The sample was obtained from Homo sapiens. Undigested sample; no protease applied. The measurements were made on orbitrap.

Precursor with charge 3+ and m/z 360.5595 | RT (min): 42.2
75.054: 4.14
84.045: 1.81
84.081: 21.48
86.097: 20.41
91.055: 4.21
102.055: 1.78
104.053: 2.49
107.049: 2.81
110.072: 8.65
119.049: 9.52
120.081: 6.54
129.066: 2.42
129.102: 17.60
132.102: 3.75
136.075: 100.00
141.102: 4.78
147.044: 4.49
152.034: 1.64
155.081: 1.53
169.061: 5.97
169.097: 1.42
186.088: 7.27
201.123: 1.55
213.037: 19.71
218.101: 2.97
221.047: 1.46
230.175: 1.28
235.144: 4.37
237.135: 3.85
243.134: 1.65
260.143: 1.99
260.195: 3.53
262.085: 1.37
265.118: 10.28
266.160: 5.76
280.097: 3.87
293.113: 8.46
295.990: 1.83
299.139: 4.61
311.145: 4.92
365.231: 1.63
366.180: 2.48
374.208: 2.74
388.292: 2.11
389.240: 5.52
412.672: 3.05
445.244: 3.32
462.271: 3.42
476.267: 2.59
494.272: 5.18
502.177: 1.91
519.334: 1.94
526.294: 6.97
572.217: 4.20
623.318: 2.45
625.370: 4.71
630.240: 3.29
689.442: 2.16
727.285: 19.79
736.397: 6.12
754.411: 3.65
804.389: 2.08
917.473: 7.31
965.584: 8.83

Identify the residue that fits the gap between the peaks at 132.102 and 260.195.
Between the peaks lies a gap of 128.093, matching lysine (K), for which the residue mass is 128.095.

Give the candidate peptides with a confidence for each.
KYVAVMKKL
Match confidence: 99%

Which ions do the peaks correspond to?
imm(K-NH3) 84.081
imm(L/I) 86.097
imm(M) 104.053
y1 132.102
imm(Y) 136.075
y2 260.195
b3-NH3 374.208
y3 388.292
b4-NH3 445.244
b4 462.271
y4 519.334
y6 689.442

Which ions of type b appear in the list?
b4.

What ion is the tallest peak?
That peak, m/z 136.075, is imm(Y): the immonium ion of tyrosine.

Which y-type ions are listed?
y1, y2, y3, y4 and y6.